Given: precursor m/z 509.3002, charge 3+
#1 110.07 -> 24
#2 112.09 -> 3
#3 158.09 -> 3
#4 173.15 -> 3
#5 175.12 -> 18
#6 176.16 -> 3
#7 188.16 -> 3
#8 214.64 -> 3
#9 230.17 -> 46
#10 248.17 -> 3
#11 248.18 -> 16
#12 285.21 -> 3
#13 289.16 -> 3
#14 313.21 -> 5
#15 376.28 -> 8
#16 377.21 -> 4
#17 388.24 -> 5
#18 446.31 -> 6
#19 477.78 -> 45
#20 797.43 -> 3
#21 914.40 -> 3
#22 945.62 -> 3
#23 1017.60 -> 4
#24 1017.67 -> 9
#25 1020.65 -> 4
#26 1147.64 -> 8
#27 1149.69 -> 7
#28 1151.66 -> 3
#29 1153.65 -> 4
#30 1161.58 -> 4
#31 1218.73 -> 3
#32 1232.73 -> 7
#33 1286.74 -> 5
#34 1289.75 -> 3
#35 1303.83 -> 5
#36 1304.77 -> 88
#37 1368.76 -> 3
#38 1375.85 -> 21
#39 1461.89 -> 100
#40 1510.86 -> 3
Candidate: [+229.1629]-M[+15.9949]EESK[+229.1629]AK[+229.1629] [fairly confident, 90%]
Mods: a TMT 6/10/11-plex tag on the N-terminus, oxidation on M1, a TMT 6/10/11-plex tag on K5 and a TMT 6/10/11-plex tag on K7
Error: -0.2 ppm
Matched intensity: 15%
Backbone bonds with an ion: 4 of 6
Order not shown by the fragments: S4-A6
Peak assignments: 376.28 is y1; 446.31 is y4 2+; 1020.65 is y5; 1149.69 is y6; 377.21 is b1; 230.17 is cleaved tag

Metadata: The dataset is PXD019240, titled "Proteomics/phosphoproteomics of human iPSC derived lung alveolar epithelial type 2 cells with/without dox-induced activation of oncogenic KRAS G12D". The sample was taken from Homo sapiens. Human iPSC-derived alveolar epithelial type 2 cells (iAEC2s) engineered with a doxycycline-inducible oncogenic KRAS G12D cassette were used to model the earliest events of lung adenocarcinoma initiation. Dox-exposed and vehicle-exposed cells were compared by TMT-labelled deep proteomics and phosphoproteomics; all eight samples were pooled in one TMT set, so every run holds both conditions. Recorded for this sample: strain: iPSC line with NKX2-1 GFP and SFTPC tdTomato reporters; material: iPSC-derived alveolar epithelial type 2 cells; genotype: doxycycline-inducible KRAS G12D in AAVS1; extract: whole proteome; tmt mix: doxycycline vs vehicle. For digestion, trypsin was used. Analysis was carried out on Q Exactive HF-X. Processing: isotope clusters collapsed and converted to charge 1; other peaks left as measured.